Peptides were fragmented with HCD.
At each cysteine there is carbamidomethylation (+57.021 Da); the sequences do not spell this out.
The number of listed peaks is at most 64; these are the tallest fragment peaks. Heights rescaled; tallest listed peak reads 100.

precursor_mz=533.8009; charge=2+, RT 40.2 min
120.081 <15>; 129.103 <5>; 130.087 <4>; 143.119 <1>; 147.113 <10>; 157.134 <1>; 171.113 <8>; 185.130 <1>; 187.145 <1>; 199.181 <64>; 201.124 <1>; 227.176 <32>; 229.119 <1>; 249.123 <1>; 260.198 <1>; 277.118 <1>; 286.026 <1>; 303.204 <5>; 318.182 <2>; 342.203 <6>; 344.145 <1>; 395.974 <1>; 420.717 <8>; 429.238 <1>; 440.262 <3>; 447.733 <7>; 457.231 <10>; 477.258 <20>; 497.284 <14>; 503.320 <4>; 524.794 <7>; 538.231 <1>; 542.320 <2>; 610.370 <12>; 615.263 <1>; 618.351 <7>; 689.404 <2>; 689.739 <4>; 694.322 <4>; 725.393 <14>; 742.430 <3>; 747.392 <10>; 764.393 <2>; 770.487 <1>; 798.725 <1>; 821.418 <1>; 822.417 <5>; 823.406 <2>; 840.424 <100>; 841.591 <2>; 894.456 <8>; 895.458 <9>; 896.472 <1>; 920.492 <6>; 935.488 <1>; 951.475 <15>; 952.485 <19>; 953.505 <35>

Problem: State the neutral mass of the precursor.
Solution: By the relation M = (m/z − 1.00728) × 2, M is 1065.587 Da.

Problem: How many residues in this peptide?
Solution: A total of 10 residues.

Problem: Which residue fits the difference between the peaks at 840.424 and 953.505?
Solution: The gap comes to 113.081. The residue that fits is leucine or isoleucine (L/I), residue mass 113.084.

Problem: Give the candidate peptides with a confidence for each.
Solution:
1. ILDDIGHGVK (confidence 0.99)

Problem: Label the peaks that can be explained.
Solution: y1-H2O at 129.10 | y1-NH3 at 130.09 | int IG-CO at 143.12 | y1 at 147.11 | int IG at 171.11 | a2 at 199.18 | int LD-CO at 201.12 | b2 at 227.18 | int LD at 229.12 | y3 at 303.20 | b3 at 342.20 | int LDD at 344.15 | y8^2 at 420.72 | a4 at 429.24 | y4 at 440.26 | b4 at 457.23 | y9^2 at 477.26 | y5 at 497.28 | p-H2O^2 at 524.79 | y6 at 610.37 | y7 at 725.39 | b7 at 764.39 | b8 at 821.42 | y8-H2O at 822.42 | y8 at 840.42 | b9 at 920.49 | y9 at 953.51